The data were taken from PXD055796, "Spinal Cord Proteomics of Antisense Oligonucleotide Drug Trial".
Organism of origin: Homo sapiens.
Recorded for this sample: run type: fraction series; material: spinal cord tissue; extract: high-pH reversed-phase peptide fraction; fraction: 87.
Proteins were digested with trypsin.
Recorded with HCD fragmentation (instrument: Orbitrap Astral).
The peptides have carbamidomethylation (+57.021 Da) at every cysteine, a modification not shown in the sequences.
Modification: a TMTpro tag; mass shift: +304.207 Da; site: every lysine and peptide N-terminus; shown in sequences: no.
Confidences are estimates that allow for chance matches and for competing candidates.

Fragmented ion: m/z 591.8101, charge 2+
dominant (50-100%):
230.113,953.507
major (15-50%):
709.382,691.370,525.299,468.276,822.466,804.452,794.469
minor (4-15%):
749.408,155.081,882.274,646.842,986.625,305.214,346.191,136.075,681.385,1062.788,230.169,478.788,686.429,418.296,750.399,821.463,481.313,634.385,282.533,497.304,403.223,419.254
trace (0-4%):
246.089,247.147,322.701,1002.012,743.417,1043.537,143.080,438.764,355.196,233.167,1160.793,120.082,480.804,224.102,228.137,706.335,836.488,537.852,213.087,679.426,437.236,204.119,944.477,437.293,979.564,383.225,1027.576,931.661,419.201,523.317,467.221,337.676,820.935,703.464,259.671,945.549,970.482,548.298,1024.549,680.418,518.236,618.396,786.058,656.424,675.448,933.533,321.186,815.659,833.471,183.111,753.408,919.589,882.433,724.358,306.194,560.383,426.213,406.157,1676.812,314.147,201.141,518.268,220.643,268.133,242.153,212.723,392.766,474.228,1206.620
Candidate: YGPSLMPGG
Assignment confidence: highly likely, 95%
Molecular formula: C47[13C]7H84N10[15N]2O15S
Calculated mass: 1181.6075 Da
Explained intensity: 57%
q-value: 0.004
Source protein: 6-phosphogluconate dehydrogenase, decarboxylating (PGD, P52209)
Taxon: Homo sapiens
Termini: one end was not made by the enzyme
Order not shown by the fragments: P3-S4, P7-G9
Ion assignments:
- y3, 230.113
- b6, 953.507
- b4, 709.382
- b4-H2O, 691.370
- b2, 525.299
- b1, 468.276
- b5, 822.466
- b5-H2O, 804.452
- a5, 794.469
- internal-GP, 155.081
- cleaved tag, 305.214
- Y immonium, 136.075
- a4, 681.385
- a2, 497.304
- internal-GPSL, 355.196